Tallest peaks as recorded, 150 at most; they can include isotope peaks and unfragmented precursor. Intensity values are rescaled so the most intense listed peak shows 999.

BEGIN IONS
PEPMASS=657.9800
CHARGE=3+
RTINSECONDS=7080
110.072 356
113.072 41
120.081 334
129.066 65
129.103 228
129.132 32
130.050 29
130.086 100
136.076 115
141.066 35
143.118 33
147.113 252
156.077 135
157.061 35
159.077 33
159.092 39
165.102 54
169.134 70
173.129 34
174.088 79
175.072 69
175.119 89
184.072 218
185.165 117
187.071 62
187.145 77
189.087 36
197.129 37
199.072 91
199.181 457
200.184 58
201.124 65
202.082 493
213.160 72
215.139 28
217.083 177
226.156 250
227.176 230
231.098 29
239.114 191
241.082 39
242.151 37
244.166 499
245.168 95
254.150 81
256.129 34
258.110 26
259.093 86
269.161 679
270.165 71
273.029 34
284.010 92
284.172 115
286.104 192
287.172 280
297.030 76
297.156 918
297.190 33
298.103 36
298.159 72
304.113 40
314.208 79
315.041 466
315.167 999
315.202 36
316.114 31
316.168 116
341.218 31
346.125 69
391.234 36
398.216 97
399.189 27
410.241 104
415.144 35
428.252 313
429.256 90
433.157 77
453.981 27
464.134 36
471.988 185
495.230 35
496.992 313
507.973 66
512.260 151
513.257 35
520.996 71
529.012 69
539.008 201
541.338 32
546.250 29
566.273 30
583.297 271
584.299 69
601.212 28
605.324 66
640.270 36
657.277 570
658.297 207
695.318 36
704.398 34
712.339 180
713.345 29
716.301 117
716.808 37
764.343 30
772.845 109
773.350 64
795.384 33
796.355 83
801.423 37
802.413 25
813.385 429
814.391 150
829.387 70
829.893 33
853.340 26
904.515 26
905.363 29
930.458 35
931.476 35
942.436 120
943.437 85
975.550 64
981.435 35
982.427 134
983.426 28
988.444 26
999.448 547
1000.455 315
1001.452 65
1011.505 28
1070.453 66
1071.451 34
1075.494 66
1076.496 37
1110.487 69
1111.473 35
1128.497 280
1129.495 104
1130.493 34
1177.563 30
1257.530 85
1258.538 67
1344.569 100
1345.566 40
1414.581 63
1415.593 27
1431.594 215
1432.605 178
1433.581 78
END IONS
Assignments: 110.072: immonium H, 129.103: y1-H2O, 130.086: y1-NH3, 147.113: y1, 157.061: internal-SS-H2O, 159.077: internal-EG-CO, 173.129: internal-IS-CO, 174.088: a2, 175.072: internal-SS, 184.072: b2-H2O, 187.071: internal-EG, 187.145: internal-TI-CO, 189.087: internal-SE-CO, 197.129: internal-TI-H2O, 199.072: internal-SE-H2O, 199.181: internal-IL-CO, 200.184: internal-IL-CO M+1, 201.124: internal-IS, 202.082: b2, 215.139: internal-TI, 217.083: internal-SE, 227.176: internal-IL, 231.098: internal-ET, 241.082: internal-EE-H2O, 259.093: internal-EE, 284.172: y2, 286.104: internal-SSE-H2O, 287.172: a3, 297.156: b3-H2O, 298.103: internal-EEG-H2O, 298.159: b3-H2O M+1, 304.113: internal-SSE, 314.208: internal-LIS, 315.167: b3, 316.114: internal-EEG, 316.168: b3 M+1, 346.125: internal-SEE, 398.216: y3, 410.241: b4-H2O, 428.252: b4, 429.256: b4 M+1, 433.157: internal-SSEE, 495.230: y4-NH3, 512.260: y4, 541.338: b5, 566.273: y5-NH3, 583.297: y5, 584.299: y5 M+1, 695.318: y6-NH3, 712.339: y6, 713.345: y6 M+1, 716.301: y13++, 716.808: y13++ M+1, 764.343: y14-NH3++, 772.845: y14++, 773.350: y14++ M+1, 795.384: y7-H2O, 796.355: y7-NH3, 813.385: y7, 814.391: y7 M+1, 829.387: y15++, 829.893: y15++ M+1, 942.436: y8, 943.437: y8 M+1, 981.435: y9-H2O, 982.427: y9-NH3, 983.426: y9-NH3 M+1, 999.448: y9, 1000.455: y9 M+1, 1001.452: y9 M+2, 1110.487: y10-H2O, 1111.473: y10-NH3, 1128.497: y10, 1129.495: y10 M+1, 1130.493: y10 M+2, 1257.530: y11, 1258.538: y11 M+1, 1344.569: y12, 1345.566: y12 M+1, 1414.581: y13-NH3, 1415.593: y13-NH3 M+1, 1431.594: y13, 1432.605: y13 M+1
Peptide: (carb)-GTILISSEEGETEANNHK
Confidence: 99%
Error: +0.0 ppm
Protein's organism: Homo sapiens
Observed mass: 1970.918 Da
Residues the ladder does not order: G1-T2

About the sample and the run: The sample was prepared from Homo sapiens. Conditions of this sample: strain: HEK293T; material: cells; method: Q Exactive, data-dependent MS/MS. Peptides were produced with trypsin as the protease. Fragmentation was done with HCD.